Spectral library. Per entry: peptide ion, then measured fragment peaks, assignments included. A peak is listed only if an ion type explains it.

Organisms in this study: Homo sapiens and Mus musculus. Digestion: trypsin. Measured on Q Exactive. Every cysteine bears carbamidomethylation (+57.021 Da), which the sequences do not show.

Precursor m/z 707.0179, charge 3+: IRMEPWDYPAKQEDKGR
[159.090, 60] <immonium W>
[175.118, 83] <y1>
[199.106, 71] <internal-EP-CO>
[227.103, 178] <internal-EP>
[253.163, 80] <b2-NH3>
[297.190, 111] <internal-PAK>
[360.234, 403] <y3>
[399.163, 77] <internal-PWD>
[430.732, 176] <y7 2+>
[464.717, 101] <b7 2+>
[475.257, 80] <y4>
[514.777, 564] <y9 2+>
[530.275, 229] <b4>
[546.246, 70] <b8 2+>
[587.790, 51] <y10-NH3 2+>
[596.309, 604] <y10 2+>
[604.308, 124] <y5>
[701.006, 69] <p-H2O 3+>
[701.341, 206] <p-NH3 3+>
[715.334, 71] <y6-NH3>
[732.361, 331] <y6>
[795.383, 78] <y13 2+>
[795.883, 94] <y13 2+ iso1>
[814.396, 75] <b13-NH3 2+>
[860.452, 200] <y7>
[880.406, 79] <b14 2+>
[880.910, 136] <b14 2+ iso1>
[928.432, 1000] <b7>
[931.497, 166] <y8>
[935.460, 58] <b15-H2O 2+>
[1028.548, 428] <y9>
[1091.493, 406] <b8>
[1259.572, 107] <b10>
Confidence in the match: 0.99

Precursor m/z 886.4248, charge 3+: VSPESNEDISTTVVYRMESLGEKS
[187.107, 192] <b2>
[234.144, 218] <y2>
[314.134, 237] <internal-SPE>
[420.207, 132] <y4>
[428.177, 57] <internal-PESN>
[446.152, 63] <internal-SNED>
[557.220, 91] <internal-PESNE>
[620.324, 132] <y6>
[672.245, 160] <internal-PESNED>
[824.393, 533] <y22 3+>
[843.921, 281] <y15 2+>
[844.422, 339] <y15 2+ iso1>
[900.466, 111] <y16 2+>
[900.966, 207] <y16 2+ iso1>
[957.973, 215] <y17 2+>
[958.479, 344] <y17 2+ iso1>
[1013.495, 80] <y18-H2O 2+>
[1022.499, 87] <y18 2+>
[1036.508, 55] <y9>
[1079.519, 102] <y19 2+>
[1114.033, 52] <y20-H2O 2+>
[1114.529, 140] <y20-NH3 2+>
[1119.519, 56] <b20 2+>
[1120.015, 109] <b20 2+ iso1>
[1123.037, 438] <y20 2+>
[1123.537, 1000] <y20 2+ iso1>
[1178.559, 49] <y21-H2O 2+>
[1179.045, 121] <y21-NH3 2+>
[1187.551, 94] <y21 2+>
[1199.578, 79] <y10>
[1227.580, 59] <y22-NH3 2+>
[1280.616, 58] <y11-H2O>
[1298.632, 99] <y11>
[1686.828, 106] <y15>
Confidence in the match: 0.99

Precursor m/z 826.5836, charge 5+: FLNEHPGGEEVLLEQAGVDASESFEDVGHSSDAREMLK
[343.162, 130] <internal-AGVD>
[371.192, 132] <internal-LEQ>
[374.212, 96] <y6 2+>
[555.746, 172] <b10 2+>
[596.769, 73] <b11-NH3 2+>
[605.280, 305] <b11 2+>
[615.798, 100] <y11 2+>
[641.302, 129] <b5>
[653.311, 97] <b12-NH3 2+>
[661.823, 301] <b12 2+>
[665.332, 157] <y12 2+>
[718.366, 111] <b13 2+>
[722.845, 121] <y13 2+>
[737.326, 104] <y20 3+>
[747.416, 171] <y6>
[782.888, 101] <b14 2+>
[787.368, 208] <y14 2+>
[789.359, 69] <y22 3+>
[813.038, 68] <y23 3+>
[860.901, 240] <y15 2+>
[895.413, 63] <y16-H2O 2+>
[904.418, 545] <y16 2+>
[959.940, 66] <y17-H2O 2+>
[960.431, 87] <y17-NH3 2+>
[968.937, 369] <y17 2+>
[981.441, 72] <b9>
[1012.456, 734] <y18 2+>
[1036.509, 124] <y9>
[1047.976, 362] <y19 2+>
[1096.478, 129] <y20-H2O 2+>
[1105.487, 1000] <y20 2+>
[1110.484, 381] <b10>
[1155.019, 119] <y21 2+>
[1183.536, 396] <y22 2+>
[1209.554, 626] <b11>
[1219.055, 268] <y23 2+>
[1230.589, 139] <y11>
[1274.578, 66] <y24-NH3 2+>
[1322.637, 594] <b12>
[1329.660, 89] <y12>
[1435.721, 182] <b13>
[1564.763, 148] <b14>
Confidence in the match: 0.90

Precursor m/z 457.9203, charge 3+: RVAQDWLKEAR
[101.071, 81] <immonium Q>
[102.055, 56] <immonium E>
[120.081, 140] <b2-NH3 2+>
[159.091, 744] <immonium W>
[175.118, 217] <y1>
[243.637, 48] <y4-NH3 2+>
[244.093, 95] <internal-QD>
[246.156, 381] <y2>
[252.150, 84] <y4 2+>
[256.175, 54] <b2>
[308.691, 71] <y5 2+>
[327.213, 120] <b3>
[375.198, 310] <y3>
[401.732, 76] <y6 2+>
[455.271, 160] <b4>
[486.266, 74] <y4-NH3>
[503.292, 782] <y4>
[553.270, 141] <b5-NH3>
[563.799, 83] <b9 2+>
[570.299, 1000] <b5>
[616.377, 322] <y5>
[756.381, 231] <b6>
[802.454, 67] <y6>
[869.455, 77] <b7>
Confidence in the match: 0.99